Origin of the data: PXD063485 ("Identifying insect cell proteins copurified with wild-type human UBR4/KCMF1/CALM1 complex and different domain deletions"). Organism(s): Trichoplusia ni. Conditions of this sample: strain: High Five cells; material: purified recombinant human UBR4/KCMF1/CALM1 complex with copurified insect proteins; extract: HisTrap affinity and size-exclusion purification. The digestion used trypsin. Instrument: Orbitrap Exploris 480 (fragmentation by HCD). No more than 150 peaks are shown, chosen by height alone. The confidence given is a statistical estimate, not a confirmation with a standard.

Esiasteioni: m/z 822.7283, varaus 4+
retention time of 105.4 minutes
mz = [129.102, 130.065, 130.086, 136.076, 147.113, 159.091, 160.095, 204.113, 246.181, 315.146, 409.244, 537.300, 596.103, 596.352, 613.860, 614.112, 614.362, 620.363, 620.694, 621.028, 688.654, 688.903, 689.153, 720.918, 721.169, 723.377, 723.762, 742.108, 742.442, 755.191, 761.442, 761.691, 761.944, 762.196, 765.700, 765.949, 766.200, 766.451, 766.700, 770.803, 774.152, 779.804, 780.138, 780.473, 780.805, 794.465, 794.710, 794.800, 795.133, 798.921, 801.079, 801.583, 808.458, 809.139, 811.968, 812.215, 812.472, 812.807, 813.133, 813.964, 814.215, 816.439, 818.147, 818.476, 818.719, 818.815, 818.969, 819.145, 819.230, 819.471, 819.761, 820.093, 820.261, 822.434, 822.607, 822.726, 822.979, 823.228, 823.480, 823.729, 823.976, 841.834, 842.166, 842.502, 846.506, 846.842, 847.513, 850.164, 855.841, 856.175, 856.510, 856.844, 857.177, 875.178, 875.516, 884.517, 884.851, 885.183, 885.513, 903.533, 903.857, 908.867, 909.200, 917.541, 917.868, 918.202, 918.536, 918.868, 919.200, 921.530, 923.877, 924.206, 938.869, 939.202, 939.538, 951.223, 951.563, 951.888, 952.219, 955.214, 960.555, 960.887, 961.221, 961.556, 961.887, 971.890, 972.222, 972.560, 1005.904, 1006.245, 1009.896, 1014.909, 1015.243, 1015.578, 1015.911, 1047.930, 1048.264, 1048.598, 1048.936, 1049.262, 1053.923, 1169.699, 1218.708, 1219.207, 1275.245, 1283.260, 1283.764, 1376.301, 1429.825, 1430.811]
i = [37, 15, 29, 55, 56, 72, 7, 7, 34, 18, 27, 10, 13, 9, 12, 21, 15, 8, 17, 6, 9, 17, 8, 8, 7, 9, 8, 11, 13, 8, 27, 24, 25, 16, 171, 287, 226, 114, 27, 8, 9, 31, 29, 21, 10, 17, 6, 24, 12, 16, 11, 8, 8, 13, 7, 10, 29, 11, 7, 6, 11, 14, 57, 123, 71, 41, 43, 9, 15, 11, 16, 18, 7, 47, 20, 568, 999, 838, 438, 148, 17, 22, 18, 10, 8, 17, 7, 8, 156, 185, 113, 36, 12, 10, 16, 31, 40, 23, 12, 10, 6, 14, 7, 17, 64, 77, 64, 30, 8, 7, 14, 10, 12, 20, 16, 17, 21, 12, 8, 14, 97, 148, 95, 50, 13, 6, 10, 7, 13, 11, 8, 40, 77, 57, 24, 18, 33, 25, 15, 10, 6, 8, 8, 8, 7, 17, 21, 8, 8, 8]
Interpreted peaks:
147.113 y1
246.181 y2
409.244 y3
537.300 y4
723.377 y5
1429.825 y12
812.472 y21^3
765.700 y26^4
620.363 b16^3
794.465 b21^3
818.147 b22^3
1283.260 b23^2
855.841 b23^3
1376.301 b24^2
917.868 b24^3
960.555 b25^3
1014.909 b26^3
1047.930 b27^3
129.102 y1-H2O
130.086 y1-NH3
921.530 b16-NH3^2
818.476 parent-NH3^4
822.726 parent^4
136.076 imm. Y
159.091 imm. W
160.095 imm. W isotope
765.949 y26^4 isotope
766.200 y26^4 2nd isotope
766.451 y26^4 3rd isotope
794.800 b21^3 isotope
795.133 b21^3 2nd isotope
812.807 y21^3 isotope
822.979 parent^4 isotope
823.228 parent^4 2nd isotope
823.480 parent^4 3rd isotope
856.175 b23^3 isotope
856.510 b23^3 2nd isotope
856.844 b23^3 3rd isotope
918.202 b24^3 isotope
918.536 b24^3 2nd isotope
918.868 b24^3 3rd isotope
960.887 b25^3 isotope
961.221 b25^3 2nd isotope
961.556 b25^3 3rd isotope
1015.243 b26^3 isotope
1015.578 b26^3 2nd isotope
1015.911 b26^3 3rd isotope
1048.264 b27^3 isotope
1048.598 b27^3 2nd isotope
1048.936 b27^3 3rd isotope
1283.764 b23^2 isotope
Peptide call: LDQRLARLLGVHTQTRPVIVNALWQYVK (prob. 90%)
Modifications: none
Theoretical neutral mass: 3286.8779 Da
Explained intensity: 78%
Bond coverage: 10 of 27
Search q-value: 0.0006
From protein: Brahma-associated protein of 60 kDa isoform X1 (LOC113508807, A0A7E5X4V9)
Location: 331-358
Species: Trichoplusia ni
Order not shown by the fragments: L1-D2, Q3-R7, L8-R16, P17-N21